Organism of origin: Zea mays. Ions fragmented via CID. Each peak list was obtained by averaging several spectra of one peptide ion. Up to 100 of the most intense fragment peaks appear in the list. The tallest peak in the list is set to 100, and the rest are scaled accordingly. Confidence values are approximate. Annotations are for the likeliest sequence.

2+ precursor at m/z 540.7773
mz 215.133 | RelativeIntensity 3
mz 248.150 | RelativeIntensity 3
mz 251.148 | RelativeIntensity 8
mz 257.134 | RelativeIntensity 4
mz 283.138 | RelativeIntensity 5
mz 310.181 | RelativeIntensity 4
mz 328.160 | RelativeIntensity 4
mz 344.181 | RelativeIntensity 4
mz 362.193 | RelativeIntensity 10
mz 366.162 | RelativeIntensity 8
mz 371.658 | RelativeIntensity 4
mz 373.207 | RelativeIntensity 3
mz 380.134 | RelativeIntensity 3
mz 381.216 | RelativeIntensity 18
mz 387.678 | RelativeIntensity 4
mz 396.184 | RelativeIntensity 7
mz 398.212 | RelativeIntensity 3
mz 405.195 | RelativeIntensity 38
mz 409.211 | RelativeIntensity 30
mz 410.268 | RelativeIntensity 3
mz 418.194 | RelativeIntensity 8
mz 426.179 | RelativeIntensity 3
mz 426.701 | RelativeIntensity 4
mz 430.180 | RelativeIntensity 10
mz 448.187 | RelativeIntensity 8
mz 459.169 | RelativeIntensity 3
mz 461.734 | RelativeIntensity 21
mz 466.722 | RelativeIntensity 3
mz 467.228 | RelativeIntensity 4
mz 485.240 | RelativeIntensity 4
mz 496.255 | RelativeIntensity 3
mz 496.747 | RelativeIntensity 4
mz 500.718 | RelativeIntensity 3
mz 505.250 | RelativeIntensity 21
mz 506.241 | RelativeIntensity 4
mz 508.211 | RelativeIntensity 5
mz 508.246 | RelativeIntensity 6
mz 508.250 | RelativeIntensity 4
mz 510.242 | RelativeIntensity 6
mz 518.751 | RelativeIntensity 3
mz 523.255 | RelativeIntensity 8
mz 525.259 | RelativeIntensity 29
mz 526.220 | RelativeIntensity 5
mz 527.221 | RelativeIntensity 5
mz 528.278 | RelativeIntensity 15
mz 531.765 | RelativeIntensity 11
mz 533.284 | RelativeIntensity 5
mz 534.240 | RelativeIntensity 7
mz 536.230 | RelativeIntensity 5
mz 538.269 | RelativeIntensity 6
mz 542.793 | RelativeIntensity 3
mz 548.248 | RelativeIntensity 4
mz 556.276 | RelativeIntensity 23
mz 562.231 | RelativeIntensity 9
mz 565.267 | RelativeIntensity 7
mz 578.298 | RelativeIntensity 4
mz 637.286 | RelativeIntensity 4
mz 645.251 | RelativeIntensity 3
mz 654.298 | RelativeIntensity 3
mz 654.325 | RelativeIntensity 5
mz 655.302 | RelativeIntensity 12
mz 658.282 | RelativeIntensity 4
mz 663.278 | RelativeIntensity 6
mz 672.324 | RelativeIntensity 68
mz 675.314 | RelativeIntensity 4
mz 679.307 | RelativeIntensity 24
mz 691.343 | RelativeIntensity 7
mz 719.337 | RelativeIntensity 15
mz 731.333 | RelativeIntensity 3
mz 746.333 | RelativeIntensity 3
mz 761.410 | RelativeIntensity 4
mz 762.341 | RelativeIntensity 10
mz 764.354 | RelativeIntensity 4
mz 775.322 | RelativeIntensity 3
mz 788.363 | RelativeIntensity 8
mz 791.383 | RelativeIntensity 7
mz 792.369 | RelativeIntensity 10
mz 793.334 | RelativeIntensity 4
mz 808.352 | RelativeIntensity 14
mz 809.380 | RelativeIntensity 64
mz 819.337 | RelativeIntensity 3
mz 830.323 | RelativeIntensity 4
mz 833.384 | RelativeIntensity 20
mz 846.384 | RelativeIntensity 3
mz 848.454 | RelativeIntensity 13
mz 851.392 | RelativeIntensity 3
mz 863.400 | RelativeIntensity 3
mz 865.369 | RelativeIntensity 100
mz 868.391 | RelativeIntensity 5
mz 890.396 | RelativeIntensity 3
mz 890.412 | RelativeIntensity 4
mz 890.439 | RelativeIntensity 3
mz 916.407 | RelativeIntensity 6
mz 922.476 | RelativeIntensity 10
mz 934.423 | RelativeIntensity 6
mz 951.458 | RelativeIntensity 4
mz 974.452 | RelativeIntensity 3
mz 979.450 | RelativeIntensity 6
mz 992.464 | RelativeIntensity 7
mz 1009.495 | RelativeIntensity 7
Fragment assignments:
LH internal	251.15
y3-H2O	344.18
y3	362.19
a4	381.22
y6-H2O^2	396.18
LHF internal	398.21
y6^2	405.20
b4	409.21
HFY internal	448.19
y7^2	461.73
SLHF internal	485.24
y8-H2O^2	496.26
y8-NH3^2	496.75
y8^2	505.25
y4	525.26
FYNT internal	526.22
a5	528.28
prec-H2O^2	531.77
b5-H2O	538.27
b5	556.28
HFYN internal	562.23
y5-H2O	654.33
y5-NH3	655.30
y5	672.32
a6	691.34
b6	719.34
y6-H2O	791.38
y6-NH3	792.37
y6	809.38
b7	833.38
b8-H2O	916.41
y7	922.48
b8	934.42
y8-NH3	992.46
y8	1009.50
Rank 1: ASLHFYNTK
Match probability: 99%
Molecular formula: C50H73N13O14
Theoretical neutral mass: 1079.5400 Da
Bond coverage: 8 of 8
Residues the ladder does not order: none